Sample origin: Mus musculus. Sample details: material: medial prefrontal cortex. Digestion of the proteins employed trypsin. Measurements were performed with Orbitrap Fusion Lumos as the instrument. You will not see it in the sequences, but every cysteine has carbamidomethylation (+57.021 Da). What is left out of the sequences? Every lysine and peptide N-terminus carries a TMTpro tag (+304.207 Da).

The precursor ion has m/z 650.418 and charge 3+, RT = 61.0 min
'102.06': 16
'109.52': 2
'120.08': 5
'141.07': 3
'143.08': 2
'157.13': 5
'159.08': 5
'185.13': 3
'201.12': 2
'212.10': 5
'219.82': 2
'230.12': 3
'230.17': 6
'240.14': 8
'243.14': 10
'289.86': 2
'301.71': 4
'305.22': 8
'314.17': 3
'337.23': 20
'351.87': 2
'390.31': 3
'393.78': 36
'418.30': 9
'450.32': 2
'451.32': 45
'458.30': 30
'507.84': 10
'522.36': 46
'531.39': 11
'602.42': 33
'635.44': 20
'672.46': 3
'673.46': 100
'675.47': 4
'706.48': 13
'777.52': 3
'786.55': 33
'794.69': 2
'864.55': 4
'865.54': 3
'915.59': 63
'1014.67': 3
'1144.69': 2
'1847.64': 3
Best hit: LLAALEVASAALAK [very strong, 99%]
Modified residues: only the fixed ones | Molecular formula: C77[13C]14H159N17[15N]4O24 | Bonds covered: 13 of 13 | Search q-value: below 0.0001 | Organism: Mus musculus | Precursor neutral mass: 1948.232 Da | Residues the ladder does not order: none
Explained peaks: Imm-E at 102.06, int AS-H2O at 141.07, int AA at 143.08, int LA-CO at 157.13, int AS at 159.08, int LA at 185.13, int ASA-H2O at 212.10, int ASA at 230.12, int LE at 243.14, whole tag at 305.22, int ALE at 314.17, a1 at 390.31, b1 at 418.30, y1 at 451.32, y2 at 522.36, b2 at 531.39, b3 at 602.42, y3 at 635.44, b4 at 673.46, y4 at 706.48, y5 at 777.52, b5 at 786.55, y6 at 864.55, b6 at 915.59, b7 at 1014.67